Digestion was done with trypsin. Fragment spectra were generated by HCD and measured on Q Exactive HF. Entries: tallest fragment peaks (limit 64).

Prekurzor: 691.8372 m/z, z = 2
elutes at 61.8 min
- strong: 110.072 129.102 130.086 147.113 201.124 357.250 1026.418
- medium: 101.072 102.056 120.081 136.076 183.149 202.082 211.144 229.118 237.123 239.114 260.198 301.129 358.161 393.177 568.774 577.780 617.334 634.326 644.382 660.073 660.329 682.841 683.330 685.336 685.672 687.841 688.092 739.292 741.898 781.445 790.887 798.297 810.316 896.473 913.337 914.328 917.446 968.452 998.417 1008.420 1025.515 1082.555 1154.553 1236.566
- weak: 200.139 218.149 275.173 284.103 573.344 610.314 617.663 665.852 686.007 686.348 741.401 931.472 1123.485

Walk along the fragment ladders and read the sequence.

Precursor neutral mass is 1381.660 Da (m/z 691.8372, charge state 2+).

Take water plus a proton (19.018) as the start and read the y series from the C-terminus:
y1 147.113: +128.095 = K
y2 260.198: +113.085 = L/I
y3 357.250: +97.052 = P
y5 573.344: +216.094 = a gap consistent with C + L/I, or D + T, or E + S
y6 644.382: +71.038 = A
y7 781.445: +137.063 = H
y8 896.473: +115.028 = D
y9 1025.515: +129.042 = E
y10 1154.553: +129.038 = E
From the last y ion up to MH+: 228.11 = a gap consistent with D + L/I, or E + V

Start at 1.007 (a proton) and follow the b series from the N-terminus:
b2 229.118: +228.111 = a gap consistent with D + L/I, or E + V, or M + P
b3 358.161: +129.043 = E
b ion 739.292: +381.131 = a gap that this step does not resolve
b ion 913.337: +174.045 = a gap consistent with A + C, or S + S
b ion 1026.418: +113.081 = L/I
b ion 1123.485: +97.067 = P
b ion 1236.566: +113.081 = L/I
Remainder from the last b ion to MH+ minus water: 128.09 = K

Across the two ladders, b 913.337 to the complement of y 573.344: 103.01 = C

That gives [228.111 Da]EEDHACLPLK; these steps do not settle the rest. Leu and Ile weigh the same, so both are written L.

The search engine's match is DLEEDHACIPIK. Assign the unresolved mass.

228.111: DL, 228.111 by calculation
Whole peptide: calculated 1381.655 Da, measured 1381.660.

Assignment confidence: 99%
Peak identities: y1 (147.11) | b9 (1026.42) | a2 (201.12) | immonium H (110.07) | y3 (357.25) | y1-18 (129.10) | y1-17 (130.09) | b8 (913.34) | b2 (229.12) | y10 (1154.55) | y10^2 (577.78) | y9 (1025.52) | y7 (781.45) | y8 (896.47) | b11 (1236.57) | y2 (260.20) | int. IP-28 (183.15) | y6 (644.38) | immonium E (102.06) | y11^2 (634.33) | y10-18^2 (568.77) | b6 (739.29) | precursor-17^2 (683.33) | b3 (358.16) | b9-18 (1008.42) | int. IP (211.14) | b10 (1123.49) | y5 (573.34)